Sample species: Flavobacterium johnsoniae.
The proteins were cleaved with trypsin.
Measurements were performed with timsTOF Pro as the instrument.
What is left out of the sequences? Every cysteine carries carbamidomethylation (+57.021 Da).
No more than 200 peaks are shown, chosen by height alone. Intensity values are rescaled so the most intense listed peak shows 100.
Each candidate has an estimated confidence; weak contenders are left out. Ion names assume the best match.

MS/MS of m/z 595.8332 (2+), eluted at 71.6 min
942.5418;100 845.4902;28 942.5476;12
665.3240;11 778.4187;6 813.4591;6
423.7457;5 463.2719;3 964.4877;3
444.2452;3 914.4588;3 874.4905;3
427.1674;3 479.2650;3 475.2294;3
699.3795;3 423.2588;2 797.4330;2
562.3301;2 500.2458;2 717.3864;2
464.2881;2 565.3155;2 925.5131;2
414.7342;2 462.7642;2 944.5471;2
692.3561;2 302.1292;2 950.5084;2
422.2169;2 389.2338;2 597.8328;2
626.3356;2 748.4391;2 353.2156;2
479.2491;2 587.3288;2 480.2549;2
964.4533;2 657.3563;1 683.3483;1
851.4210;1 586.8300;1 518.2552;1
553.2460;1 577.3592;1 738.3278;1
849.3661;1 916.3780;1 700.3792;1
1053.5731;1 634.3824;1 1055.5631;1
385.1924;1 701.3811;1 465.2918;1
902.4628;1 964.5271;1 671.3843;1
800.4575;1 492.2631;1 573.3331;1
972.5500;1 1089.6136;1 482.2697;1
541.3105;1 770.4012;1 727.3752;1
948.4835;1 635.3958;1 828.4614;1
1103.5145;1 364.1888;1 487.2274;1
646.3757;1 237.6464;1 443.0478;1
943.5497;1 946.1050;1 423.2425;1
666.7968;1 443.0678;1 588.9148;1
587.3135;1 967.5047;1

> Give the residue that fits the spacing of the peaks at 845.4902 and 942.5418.
The peaks are 97.0516 apart, matching proline (P) with residue mass 97.0528.

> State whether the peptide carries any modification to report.
Modifications to report: none.

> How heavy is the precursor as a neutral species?
A neutral mass of 1189.652 Da follows from (m/z − 1.00728) × 2.

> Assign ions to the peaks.
y4 = 464.2881; y7 +NGI = 748.4391; y8 +P = 845.4902; y9 +P = 942.5418; b7 = 727.3752; y8-NH3 = 828.4614; y8-NH3(2+) = 414.7342; y9-NH3 = 925.5131; a7 = 699.3795; precursor-H2O(2+) = 586.8300; precursor-NH3(2+) = 587.3135; internal PPNGI = 479.2650; internal PPNGIF = 626.3356; y4 13C = 465.2918; precursor-H2O(2+) 13C = 587.3288; a7 13C = 700.3792; a7 13C2 = 701.3811; y9 13C = 943.5497

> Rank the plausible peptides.
FTPPNGIFGLK 0.99

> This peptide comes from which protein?
DUF3570 domain-containing protein (Fjoh_3759, A5FDE8), residues 354 to 364.

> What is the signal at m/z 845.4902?
That peak, m/z 845.4902, is y8: the last 8 residues (PNGIFGLK), charge 1+.

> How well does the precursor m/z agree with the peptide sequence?
That is an error of +1.9 ppm, since the calculated m/z is 595.8320.